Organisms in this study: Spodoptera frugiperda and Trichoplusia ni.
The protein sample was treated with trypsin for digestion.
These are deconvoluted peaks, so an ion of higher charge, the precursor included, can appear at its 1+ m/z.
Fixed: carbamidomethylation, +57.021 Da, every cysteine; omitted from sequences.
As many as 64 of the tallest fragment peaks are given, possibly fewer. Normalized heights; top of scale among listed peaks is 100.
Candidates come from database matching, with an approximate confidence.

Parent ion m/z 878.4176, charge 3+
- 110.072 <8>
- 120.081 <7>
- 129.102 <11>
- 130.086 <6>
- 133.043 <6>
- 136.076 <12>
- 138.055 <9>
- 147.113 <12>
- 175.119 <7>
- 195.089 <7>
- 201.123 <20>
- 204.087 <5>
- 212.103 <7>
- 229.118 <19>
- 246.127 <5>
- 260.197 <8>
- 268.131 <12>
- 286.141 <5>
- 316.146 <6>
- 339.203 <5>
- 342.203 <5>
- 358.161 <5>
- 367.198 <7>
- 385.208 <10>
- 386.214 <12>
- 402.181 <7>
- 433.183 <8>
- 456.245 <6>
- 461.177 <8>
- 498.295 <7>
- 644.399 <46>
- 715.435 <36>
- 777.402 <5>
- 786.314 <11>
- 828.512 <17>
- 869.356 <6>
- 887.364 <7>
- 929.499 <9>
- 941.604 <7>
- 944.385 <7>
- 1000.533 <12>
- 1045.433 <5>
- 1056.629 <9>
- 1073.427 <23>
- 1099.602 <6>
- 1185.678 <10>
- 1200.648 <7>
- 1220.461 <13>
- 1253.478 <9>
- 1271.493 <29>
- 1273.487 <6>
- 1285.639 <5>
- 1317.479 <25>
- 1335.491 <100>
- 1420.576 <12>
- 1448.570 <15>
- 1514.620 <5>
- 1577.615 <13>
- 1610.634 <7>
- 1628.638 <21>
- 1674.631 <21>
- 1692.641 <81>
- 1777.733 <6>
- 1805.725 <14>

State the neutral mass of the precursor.
A neutral mass of 2632.231 Da follows from (m/z − 1.00728) × 3.

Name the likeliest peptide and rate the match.
[Gln->pyro-Glu]-QPDHSTHTGEM[Oxidation]DLEDLIAPSTVIK, 0.99

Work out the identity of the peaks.
b12 at 1335.491, b15 at 1692.641, y6 at 644.399, y7 at 715.435, b12-CH4SO at 1271.493, b12-H2O at 1317.479, b10 at 1073.427, b15-CH4SO at 1628.638, b15-H2O at 1674.631, internal TV at 201.123, internal DL at 229.118, y8 at 828.512, b13 at 1448.570, b16 at 1805.725, b11 at 1220.461, b14 at 1577.615, internal PST-H2O at 268.131, y1 at 147.113, a13 at 1420.576, b7 at 786.314, y1-H2O at 129.102, y11 at 1185.678, internal PSTV at 385.208, y10 at 1056.629, y2 at 260.197, imm H at 110.072, a4 at 433.183, b4 at 461.177, y9 at 941.604, b8 at 887.364, internal PSTVI at 498.295, b9 at 944.385, a16 at 1777.733, b8-H2O at 869.356, y1-NH3 at 130.086, internal DLI at 342.203, internal PST at 286.141, a10 at 1045.433, internal DLE at 358.161